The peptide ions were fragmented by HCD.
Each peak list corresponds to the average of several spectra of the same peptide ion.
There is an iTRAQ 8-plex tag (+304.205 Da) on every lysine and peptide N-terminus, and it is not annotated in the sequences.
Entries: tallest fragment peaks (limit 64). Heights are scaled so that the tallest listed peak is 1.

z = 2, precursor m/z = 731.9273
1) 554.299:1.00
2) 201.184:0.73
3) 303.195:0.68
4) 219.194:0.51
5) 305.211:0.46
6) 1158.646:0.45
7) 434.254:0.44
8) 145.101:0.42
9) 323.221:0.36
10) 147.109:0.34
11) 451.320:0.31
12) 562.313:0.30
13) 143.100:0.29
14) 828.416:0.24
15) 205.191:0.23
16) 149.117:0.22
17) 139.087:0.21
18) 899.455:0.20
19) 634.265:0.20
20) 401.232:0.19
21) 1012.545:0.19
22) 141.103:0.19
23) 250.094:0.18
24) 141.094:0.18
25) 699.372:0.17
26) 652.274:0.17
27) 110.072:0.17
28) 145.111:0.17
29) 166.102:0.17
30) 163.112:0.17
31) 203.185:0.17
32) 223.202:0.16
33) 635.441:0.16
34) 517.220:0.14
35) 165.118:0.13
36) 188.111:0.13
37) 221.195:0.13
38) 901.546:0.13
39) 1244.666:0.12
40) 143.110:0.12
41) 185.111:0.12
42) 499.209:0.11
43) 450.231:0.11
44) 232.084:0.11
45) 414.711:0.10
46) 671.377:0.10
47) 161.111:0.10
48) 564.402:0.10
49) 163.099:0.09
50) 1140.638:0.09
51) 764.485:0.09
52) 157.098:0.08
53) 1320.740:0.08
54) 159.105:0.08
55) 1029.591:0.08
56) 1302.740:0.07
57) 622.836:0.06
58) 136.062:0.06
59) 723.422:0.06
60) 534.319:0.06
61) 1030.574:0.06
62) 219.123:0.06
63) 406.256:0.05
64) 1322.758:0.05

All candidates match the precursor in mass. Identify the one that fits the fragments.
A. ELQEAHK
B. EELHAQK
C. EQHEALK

(C)

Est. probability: 99%
Peak labels: imm(H) (110.072), whole tag (305.211), a1 (406.256), b4++ (414.711), b1 (434.254), b5++ (450.231), y1 (451.320), a2 (534.319), b2 (562.313), y2 (564.402), y3 (635.441), a3 (671.377), b3 (699.372), prec-NH3++ (723.422), y4 (764.485), b4 (828.416), b5 (899.455), y5 (901.546), b6 (1012.545), y6 (1029.591)